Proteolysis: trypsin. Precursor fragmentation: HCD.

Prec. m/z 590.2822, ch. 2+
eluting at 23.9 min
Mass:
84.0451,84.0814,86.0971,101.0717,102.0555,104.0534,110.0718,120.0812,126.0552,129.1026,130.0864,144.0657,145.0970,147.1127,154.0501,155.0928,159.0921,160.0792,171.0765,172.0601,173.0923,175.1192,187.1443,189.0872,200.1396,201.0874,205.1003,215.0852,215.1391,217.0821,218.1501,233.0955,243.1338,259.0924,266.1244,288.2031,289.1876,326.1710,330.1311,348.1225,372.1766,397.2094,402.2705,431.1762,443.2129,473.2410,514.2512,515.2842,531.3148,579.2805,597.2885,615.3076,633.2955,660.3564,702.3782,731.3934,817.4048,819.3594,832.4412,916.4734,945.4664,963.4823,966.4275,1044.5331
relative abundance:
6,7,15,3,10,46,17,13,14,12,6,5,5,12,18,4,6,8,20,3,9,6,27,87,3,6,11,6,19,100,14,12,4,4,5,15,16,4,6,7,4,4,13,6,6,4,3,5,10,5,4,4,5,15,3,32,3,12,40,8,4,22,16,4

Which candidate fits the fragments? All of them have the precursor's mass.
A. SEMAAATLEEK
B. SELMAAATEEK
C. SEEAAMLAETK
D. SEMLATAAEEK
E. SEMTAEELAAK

Answer: E
Match counts for b and y ions: 5 for A, 3 for B, 3 for C, 6 for D and 11 for E.

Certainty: 0.99
Peaks accounted for: 217.08 b2+, 189.09 a2+, 104.05 immonium M, 832.44 y8+, 731.39 y7+, 963.48 y9+, 215.14 EL-CO internal, 289.19 y3+, 86.10 immonium L/I, 660.36 y6+, 218.15 y2+, 402.27 y4+, 147.11 y1+, 129.10 y1-H2O+, 233.10 MT internal, 205.10 MT-CO internal, 531.31 y5+, 102.06 immonium E, 173.09 TA internal, 348.12 b3+, 84.08 immonium K-NH3, 443.21 AEEL internal, 201.09 AE internal, 431.18 TAEE internal, 330.13 AEE internal, 84.05 immonium E-H2O, 215.09 MT-H2O internal, 130.09 y1-NH3+, 145.10 TA-CO internal, 259.09 EE internal, 372.18 EEL internal, 945.47 y9-H2O+, 243.13 EL internal, 473.24 y9-H2O++, 200.14 y2-H2O+